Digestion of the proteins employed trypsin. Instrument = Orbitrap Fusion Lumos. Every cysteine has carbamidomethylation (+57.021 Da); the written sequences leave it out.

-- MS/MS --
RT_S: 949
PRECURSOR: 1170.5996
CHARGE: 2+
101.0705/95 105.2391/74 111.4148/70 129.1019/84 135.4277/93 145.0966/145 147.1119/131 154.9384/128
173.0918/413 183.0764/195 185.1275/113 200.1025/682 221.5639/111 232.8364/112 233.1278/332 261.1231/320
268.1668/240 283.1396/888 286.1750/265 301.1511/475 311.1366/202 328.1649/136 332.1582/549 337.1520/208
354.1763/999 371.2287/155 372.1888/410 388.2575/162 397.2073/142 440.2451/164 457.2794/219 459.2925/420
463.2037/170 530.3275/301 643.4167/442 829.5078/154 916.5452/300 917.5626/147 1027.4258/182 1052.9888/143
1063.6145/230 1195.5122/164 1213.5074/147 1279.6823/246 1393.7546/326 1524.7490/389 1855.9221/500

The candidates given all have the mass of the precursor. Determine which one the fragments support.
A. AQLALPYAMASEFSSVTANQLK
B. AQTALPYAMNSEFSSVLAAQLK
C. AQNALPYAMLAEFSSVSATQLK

Answer: B

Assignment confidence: 99%
Annotated peaks:
101.0705 → Q immonium
129.1019 → y1-H2O
145.0966 → int(TA-CO)
147.1119 → y1
173.0918 → int(TA)
183.0764 → b2-NH3
185.1275 → int(AL)
200.1025 → b2
233.1278 → int(PY-CO)
261.1231 → int(PY)
268.1668 → int(TAL-H2O)
283.1396 → b3-H2O
286.1750 → int(TAL)
301.1511 → b3
332.1582 → int(PYA)
354.1763 → b4-H2O
371.2287 → y3-NH3
372.1888 → b4
388.2575 → y3
459.2925 → y4
463.2037 → int(PYAM)
530.3275 → y5
643.4167 → y6
829.5078 → y8
916.5452 → y9
1063.6145 → y10
1279.6823 → y12
1393.7546 → y13
1524.7490 → y14
1855.9221 → y17